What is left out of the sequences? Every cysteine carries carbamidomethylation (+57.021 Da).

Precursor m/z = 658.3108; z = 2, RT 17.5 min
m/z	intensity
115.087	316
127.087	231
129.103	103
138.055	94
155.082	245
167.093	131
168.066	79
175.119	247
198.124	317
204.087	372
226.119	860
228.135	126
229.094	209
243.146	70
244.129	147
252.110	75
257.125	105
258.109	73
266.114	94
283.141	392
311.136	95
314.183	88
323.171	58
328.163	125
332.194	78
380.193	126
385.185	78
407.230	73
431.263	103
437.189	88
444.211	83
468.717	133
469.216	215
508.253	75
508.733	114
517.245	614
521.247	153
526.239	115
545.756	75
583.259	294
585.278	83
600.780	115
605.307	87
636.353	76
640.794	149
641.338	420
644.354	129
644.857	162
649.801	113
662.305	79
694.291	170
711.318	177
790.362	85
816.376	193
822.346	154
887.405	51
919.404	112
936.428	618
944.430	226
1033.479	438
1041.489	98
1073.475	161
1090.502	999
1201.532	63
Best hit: PQGPPQQGGHQQG
Estimated probability: 0.99
Could also be: -
Calculated mass: 1314.6065 Da
Matched intensity: 60%
Cleavages seen: 7 of 12
Source protein: Salivary acidic proline-rich phosphoprotein 1/2 (PRH1, P02810)
Location: 125-137
Observed mass: 1314.607 Da
Residues whose order the peaks leave open: P1-Q2, P5-Q6, H10-G13
Peaks accounted for: 469.216 -> y4, 526.239 -> y5, 583.259 -> y6, 711.318 -> y7, 936.428 -> y9, 468.717 -> y9++, 1033.479 -> y10, 517.245 -> y10++, 1090.502 -> y11, 545.756 -> y11++, 226.119 -> b2, 283.141 -> b3, 380.193 -> b4, 605.307 -> b6, 694.291 -> y7-NH3, 822.346 -> y8-NH3, 919.404 -> y9-NH3, 508.733 -> y10-NH3++, 1073.475 -> y11-NH3, 1201.532 -> y12-NH3, 266.114 -> b3-NH3, 198.124 -> a2, 649.801 -> parent-NH3++, 127.087 -> int GP-CO, 155.082 -> int GP, 252.110 -> int GGH, 257.125 -> int QQ, 323.171 -> int PPQ, 508.253 -> int PPQQG

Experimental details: The sample originates from Homo sapiens. Conditions of this sample: material: stimulated saliva; extract: LysC and trypsin digest; method: nano-LC C18 reversed phase, Q Exactive HF, top12 DDA HCD. Fragmentation by HCD.